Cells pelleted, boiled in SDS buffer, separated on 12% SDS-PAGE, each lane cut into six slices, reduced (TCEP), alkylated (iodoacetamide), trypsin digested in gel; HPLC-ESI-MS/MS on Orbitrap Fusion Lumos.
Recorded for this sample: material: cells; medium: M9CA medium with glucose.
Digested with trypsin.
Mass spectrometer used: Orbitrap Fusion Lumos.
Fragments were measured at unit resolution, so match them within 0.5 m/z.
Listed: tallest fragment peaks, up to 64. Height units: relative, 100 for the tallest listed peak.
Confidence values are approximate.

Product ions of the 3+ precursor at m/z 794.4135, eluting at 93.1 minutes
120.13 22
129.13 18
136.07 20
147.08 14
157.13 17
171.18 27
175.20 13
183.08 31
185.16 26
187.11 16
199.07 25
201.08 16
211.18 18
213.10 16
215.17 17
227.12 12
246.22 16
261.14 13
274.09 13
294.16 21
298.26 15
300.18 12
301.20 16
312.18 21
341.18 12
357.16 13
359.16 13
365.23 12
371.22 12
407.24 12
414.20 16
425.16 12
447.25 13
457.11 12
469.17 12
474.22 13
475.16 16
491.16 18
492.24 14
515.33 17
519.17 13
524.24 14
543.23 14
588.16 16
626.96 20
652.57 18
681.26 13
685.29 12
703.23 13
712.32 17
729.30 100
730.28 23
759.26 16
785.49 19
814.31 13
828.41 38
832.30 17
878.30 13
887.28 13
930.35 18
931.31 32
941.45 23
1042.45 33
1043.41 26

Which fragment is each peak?
ion	m/z
y_1	147.08
y_2	261.14
y_6 2+	365.23
b_5-H2O	457.11
b_5	475.16
y_4	519.17
b_6	588.16
y_11 2+	626.96
b_7	703.23
y_6	729.30
y_6 13C	730.28
b_8-H2O	814.31
y_7	828.41
b_8	832.30
b_9	931.31
y_8	941.45
y_9	1042.45
y_9 13C	1043.41

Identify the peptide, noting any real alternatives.
C(cam)SGGLIDEVPTPITIVPLEENK
Probability: 99%
Also possible: none found